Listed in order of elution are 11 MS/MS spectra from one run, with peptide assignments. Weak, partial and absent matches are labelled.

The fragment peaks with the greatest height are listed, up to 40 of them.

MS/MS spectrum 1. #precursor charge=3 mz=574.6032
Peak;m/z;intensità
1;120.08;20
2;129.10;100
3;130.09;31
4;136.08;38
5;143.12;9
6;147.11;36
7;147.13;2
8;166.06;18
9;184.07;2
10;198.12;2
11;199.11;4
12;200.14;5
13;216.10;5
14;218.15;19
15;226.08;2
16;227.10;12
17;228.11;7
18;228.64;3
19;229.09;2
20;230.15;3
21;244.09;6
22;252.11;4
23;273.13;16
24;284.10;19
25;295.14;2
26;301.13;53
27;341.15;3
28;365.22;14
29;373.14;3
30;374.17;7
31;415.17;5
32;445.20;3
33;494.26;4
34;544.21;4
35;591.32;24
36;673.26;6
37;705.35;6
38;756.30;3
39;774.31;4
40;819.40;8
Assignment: YHNEETKNNPEFAK via the M+1 peak
Estimated probability: 0.99
Other possibilities: none found
Assigned peaks: 120.08 immonium F, 129.10 y1-H2O, 130.09 y1-NH3, 136.08 immonium Y, 147.11 y1, 199.11 PE-CO internal, 200.14 y2-H2O, 216.10 NE-CO internal, 218.15 y2, 226.08 NE-H2O internal, 227.10 PE internal, 229.09 NN internal, 230.15 TK internal, 244.09 NE internal, 252.11 HN internal, 273.13 a2, 301.13 b2, 341.15 NPE internal, 365.22 y3, 373.14 NEE internal, 374.17 PEF internal, 415.17 b3, 494.26 y4, 544.21 b4, 591.32 y5, 673.26 b5, 705.35 y6, 756.30 b6-H2O, 774.31 b6, 819.40 y7

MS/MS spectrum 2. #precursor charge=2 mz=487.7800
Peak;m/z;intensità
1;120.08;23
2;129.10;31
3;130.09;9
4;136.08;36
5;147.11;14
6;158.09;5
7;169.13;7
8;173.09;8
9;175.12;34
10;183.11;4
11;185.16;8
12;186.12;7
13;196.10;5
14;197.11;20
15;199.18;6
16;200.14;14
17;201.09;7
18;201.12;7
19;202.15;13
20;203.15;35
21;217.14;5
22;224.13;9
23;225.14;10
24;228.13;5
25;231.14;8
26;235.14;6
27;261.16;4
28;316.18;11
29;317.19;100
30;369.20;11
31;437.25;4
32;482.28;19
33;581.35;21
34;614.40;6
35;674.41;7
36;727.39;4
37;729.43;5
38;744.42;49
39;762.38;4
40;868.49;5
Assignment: NIYVIGHR via the M+3 peak
Estimated probability: 0.99
Other possibilities: none found
Assigned peaks: 136.08 immonium Y, 158.09 y1-NH3, 175.12 y1, 200.14 a2, 228.13 b2, 369.20 y3, 482.28 y4, 581.35 y5, 727.39 y6-NH3, 744.42 y6

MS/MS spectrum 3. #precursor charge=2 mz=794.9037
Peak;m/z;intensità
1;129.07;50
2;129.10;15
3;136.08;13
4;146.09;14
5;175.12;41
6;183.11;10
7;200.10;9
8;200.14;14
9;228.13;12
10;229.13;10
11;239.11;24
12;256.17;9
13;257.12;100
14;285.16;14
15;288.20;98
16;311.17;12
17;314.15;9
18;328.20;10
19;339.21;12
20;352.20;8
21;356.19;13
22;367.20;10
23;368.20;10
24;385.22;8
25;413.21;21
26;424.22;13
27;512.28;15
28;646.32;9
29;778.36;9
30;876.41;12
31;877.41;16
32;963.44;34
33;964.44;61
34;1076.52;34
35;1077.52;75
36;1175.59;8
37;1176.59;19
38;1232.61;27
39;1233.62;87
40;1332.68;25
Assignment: GAQVGVLSTENEDIR via the M+1 peak
Estimated probability: 0.99
Other possibilities: none found
Assigned peaks: 129.07 b2, 175.12 y1, 200.10 AQ internal, 200.14 QV-CO internal, 228.13 QV internal, 229.13 a3, 239.11 b3-H2O, 256.17 VGV internal, 257.12 b3, 285.16 QVG internal, 288.20 y2, 385.22 y3-H2O, 413.21 b5, 512.28 b6, 646.32 y5, 876.41 y7, 877.41 y7 iso1, 963.44 y8, 964.44 y8 iso1, 1076.52 y9, 1077.52 y9 iso1, 1175.59 y10, 1176.59 y10 iso1, 1232.61 y11, 1233.62 y11 iso1

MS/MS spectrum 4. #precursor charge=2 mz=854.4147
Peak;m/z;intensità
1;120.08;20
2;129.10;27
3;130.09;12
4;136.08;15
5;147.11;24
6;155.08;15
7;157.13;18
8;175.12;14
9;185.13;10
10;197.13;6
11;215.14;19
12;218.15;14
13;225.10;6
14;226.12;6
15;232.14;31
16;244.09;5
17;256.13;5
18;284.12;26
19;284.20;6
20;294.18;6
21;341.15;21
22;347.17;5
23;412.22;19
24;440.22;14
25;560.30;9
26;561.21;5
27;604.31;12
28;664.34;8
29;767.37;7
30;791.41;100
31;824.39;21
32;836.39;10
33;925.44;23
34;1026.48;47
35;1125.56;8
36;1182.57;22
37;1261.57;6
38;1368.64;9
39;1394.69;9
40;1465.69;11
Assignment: DLPAEGVTTGYGTVDGR
Estimated probability: 0.75
Other possibilities: none of these [0.25]
Assigned peaks: 136.08 immonium Y, 175.12 y1, 232.14 y2, 347.17 y3, 604.31 y6, 767.37 y7, 824.39 y8, 925.44 y9, 1026.48 y10, 1125.56 y11, 1182.57 y12

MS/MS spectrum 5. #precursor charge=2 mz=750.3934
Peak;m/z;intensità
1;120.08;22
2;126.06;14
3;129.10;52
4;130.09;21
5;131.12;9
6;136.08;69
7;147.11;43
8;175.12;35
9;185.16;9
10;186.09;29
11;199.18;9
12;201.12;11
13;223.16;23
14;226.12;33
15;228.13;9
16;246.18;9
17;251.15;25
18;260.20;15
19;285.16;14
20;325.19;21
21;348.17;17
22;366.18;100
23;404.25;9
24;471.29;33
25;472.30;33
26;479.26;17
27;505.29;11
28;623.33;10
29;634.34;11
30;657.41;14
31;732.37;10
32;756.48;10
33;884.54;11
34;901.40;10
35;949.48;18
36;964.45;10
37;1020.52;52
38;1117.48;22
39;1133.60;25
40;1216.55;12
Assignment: DLHIATVDETGSLK via the M+1 peak
Estimated probability: 0.99
Other possibilities: none found
Assigned peaks: 129.10 y1-H2O, 130.09 y1-NH3, 147.11 y1, 201.12 a2, 260.20 y2, 348.17 b3-H2O, 366.18 b3, 404.25 y4, 479.26 b4, 634.34 y6, 949.48 y9, 1020.52 y10, 1133.60 y11

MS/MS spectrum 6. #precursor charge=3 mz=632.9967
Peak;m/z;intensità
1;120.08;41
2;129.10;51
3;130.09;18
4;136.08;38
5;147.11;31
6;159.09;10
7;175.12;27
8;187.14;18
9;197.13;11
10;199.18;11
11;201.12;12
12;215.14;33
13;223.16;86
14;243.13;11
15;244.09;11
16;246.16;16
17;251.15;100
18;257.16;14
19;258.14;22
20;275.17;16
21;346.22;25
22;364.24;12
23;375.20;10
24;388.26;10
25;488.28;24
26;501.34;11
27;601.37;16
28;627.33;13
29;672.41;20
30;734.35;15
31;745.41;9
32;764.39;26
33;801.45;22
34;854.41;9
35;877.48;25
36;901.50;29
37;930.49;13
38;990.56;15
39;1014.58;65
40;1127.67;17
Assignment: ATIHNADQLEEAIIEAR via the M+3 peak
Estimated probability: 0.99
Other possibilities: none found
Assigned peaks: 175.12 y1, 246.16 y2, 375.20 y3, 488.28 y4, 601.37 y5, 672.41 y6, 801.45 y7, 930.49 y8

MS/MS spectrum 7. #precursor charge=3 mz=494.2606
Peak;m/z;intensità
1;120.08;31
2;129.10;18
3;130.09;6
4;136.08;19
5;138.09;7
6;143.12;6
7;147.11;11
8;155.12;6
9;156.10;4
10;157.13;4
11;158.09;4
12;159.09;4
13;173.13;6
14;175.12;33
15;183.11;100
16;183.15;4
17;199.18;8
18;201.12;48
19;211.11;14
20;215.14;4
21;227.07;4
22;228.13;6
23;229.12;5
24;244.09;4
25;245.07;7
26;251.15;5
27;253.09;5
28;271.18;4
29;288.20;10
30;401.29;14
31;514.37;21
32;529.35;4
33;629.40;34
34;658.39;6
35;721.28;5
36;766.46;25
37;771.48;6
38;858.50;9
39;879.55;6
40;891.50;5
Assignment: EVQ[Deamidated]DELHDILLR
Estimated probability: 0.80
Other possibilities: EVQDELHDILLR via the M+1 peak [0.10]
Deamidation and a 13C precursor both add about 1 Da.
Assigned peaks (best match): 158.09 y1-NH3, 175.12 y1, 201.12 a2, 211.11 b2-H2O, 229.12 b2, 245.07 Q[Deamidated]D internal, 251.15 LH internal, 253.09 HD internal, 271.18 y2-NH3, 288.20 y2, 401.29 y3, 514.37 y4, 629.40 y5, 766.46 y6, 879.55 y7

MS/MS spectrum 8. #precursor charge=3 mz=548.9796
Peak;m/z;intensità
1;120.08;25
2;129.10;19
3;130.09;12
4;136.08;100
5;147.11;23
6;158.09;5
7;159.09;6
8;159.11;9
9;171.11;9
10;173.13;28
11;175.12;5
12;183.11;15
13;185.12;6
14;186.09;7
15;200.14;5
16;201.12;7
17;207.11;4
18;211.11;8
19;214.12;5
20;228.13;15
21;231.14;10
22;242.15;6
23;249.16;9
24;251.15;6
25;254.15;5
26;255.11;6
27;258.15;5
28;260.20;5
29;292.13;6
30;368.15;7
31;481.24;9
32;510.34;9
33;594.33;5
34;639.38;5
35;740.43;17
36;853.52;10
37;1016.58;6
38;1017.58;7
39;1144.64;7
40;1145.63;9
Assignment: LNASIGAYITEHIIK via the M+2 peak
Estimated probability: 0.99
Other possibilities: none found
Assigned peaks: 129.10 y1-H2O, 130.09 y1-NH3, 136.08 immonium Y, 147.11 y1, 158.09 NA-CO internal, 171.11 IG internal, 173.13 SI-CO internal, 183.11 SI-H2O internal, 186.09 NA internal, 200.14 a2, 201.12 SI internal, 211.11 b2-NH3, 228.13 b2, 242.15 IGA internal, 251.15 HI internal, 258.15 SIG internal, 260.20 y2, 292.13 GAY internal, 368.15 TEH internal, 481.24 ITEH internal, 510.34 y4, 639.38 y5, 740.43 y6, 853.52 y7, 1016.58 y8, 1017.58 y8 iso1, 1144.64 y10

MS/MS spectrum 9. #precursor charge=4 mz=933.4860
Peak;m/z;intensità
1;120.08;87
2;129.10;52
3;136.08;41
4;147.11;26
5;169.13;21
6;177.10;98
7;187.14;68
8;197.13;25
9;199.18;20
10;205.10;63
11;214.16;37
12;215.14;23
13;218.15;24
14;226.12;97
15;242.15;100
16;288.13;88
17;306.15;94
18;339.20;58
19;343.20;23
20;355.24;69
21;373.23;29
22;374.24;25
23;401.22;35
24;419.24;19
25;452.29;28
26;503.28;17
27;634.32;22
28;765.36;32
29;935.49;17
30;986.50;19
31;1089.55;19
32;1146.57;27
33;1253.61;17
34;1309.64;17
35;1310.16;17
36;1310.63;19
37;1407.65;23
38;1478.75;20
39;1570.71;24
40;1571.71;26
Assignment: GFTIQLLPQILAENKIEHIYTC[Carbamidomethyl]GPNIMMEGVAK via the M+2 peak
Estimated probability: 0.85
Other possibilities: none of these [0.15]
Assigned peaks: 120.08 immonium F, 129.10 y1-H2O, 136.08 immonium Y, 147.11 y1, 177.10 a2, 187.14 TI-CO internal, 197.13 TI-H2O internal, 205.10 b2, 214.16 IQ-CO internal, 215.14 TI internal, 218.15 y2, 226.12 PQ internal, 242.15 IQ internal, 288.13 b3-H2O, 306.15 b3, 339.20 LPQ internal, 343.20 TIQ internal, 355.24 IQL internal, 374.24 y4, 401.22 b4-H2O, 419.24 b4, 452.29 QLLP internal, 503.28 y5, 634.32 y6, 765.36 y7, 1089.55 y10, 1146.57 y11, 1309.64 y23^2+, 1407.65 y13, 1478.75 y26^2+, 1570.71 y14, 1571.71 y14 iso1

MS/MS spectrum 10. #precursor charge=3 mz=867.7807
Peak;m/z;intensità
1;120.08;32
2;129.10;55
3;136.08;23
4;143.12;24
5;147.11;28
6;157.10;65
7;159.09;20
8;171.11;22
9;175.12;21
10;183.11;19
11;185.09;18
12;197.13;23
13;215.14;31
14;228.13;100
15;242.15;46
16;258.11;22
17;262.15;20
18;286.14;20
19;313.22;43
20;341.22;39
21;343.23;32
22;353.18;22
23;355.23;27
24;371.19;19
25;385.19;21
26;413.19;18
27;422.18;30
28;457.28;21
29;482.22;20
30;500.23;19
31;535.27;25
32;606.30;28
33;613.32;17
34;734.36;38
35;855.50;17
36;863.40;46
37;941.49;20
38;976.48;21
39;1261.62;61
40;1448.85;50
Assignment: ELQEISQLIGLDPSTLEQALC[Carbamidomethyl]SR via the M+1 peak
Estimated probability: 0.99
Other possibilities: none found
Assigned peaks: 175.12 y1, 215.14 a2, 262.15 y2, 286.14 GLD internal, 353.18 b3-H2O, 355.23 QLI internal, 371.19 b3, 422.18 y3, 482.22 b4-H2O, 500.23 b4, 535.27 y4, 606.30 y5, 613.32 b5, 734.36 y6, 863.40 y7, 941.49 b8, 976.48 y8, 1261.62 y11

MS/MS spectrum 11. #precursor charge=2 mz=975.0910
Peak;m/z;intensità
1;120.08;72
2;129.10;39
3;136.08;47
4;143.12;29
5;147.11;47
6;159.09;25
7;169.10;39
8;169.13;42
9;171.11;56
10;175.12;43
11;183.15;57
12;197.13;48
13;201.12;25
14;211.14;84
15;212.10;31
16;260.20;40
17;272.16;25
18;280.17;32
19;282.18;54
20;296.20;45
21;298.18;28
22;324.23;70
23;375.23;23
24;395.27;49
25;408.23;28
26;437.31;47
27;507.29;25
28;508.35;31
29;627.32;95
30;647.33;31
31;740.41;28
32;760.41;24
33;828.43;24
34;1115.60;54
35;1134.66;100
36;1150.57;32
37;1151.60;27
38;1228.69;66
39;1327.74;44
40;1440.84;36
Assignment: LAPLLLVLNQLINMNLR via the M+1 peak
Estimated probability: 0.98
Other possibilities: none found
Assigned peaks: 175.12 y1, 282.18 b3, 324.23 PLL internal, 395.27 b4, 437.31 PLLL internal, 508.35 b5, 647.33 y5, 760.41 y6, 1115.60 y9, 1228.69 y10, 1327.74 y11, 1440.84 y12

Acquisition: Enzymatic digestion was performed using trypsin. Instrument = Q Exactive HF; fragmentation = HCD.